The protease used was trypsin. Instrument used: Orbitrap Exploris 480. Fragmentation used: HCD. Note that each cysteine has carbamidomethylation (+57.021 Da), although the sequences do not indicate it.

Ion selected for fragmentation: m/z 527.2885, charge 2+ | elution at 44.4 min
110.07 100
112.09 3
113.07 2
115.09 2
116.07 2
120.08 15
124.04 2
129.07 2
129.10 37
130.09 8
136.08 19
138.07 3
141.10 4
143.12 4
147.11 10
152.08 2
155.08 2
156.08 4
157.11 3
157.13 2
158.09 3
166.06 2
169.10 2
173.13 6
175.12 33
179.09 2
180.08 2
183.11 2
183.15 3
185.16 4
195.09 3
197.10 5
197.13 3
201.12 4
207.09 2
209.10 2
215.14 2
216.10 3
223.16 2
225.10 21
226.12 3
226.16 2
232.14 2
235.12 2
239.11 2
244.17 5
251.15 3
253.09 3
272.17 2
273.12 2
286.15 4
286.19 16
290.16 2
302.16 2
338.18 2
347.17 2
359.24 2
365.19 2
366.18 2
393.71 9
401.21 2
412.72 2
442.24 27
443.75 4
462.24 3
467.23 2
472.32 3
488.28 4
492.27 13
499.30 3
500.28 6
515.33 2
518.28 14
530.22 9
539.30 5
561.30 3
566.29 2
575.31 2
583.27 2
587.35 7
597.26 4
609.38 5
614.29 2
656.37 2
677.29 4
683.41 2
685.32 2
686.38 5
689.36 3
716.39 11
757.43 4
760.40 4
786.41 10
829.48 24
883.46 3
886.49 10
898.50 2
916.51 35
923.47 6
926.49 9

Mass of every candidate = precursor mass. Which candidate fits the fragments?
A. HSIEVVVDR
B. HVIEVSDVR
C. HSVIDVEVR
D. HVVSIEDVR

A; HSIEVVVDR. Totals of matched b and y ions: 10 for A, 3 for B, 4 for C and 2 for D.

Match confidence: confident, 99%
Peaks accounted for:
175.12: y1
488.28: y4
587.35: y5
716.39: y6
829.48: y7
916.51: y8
225.10: b2
338.18: b3
467.23: b4
566.29: b5
157.11: y1-H2O
158.09: y1-NH3
273.12: y2-NH3
898.50: y8-H2O
207.09: b2-H2O
197.10: a2
518.28: precursor-H2O++
173.13: SI-CO internal
183.11: SI-H2O internal
201.12: SI internal
110.07: imm(H)
112.09: imm(R-NH3)
Probable co-eluting peptide: APGGYHIIAR, 2+, precursor 527.79. Ions: b2 169.10, b3 226.12, y3 359.24, y4 472.32, y5 609.38, y8 886.49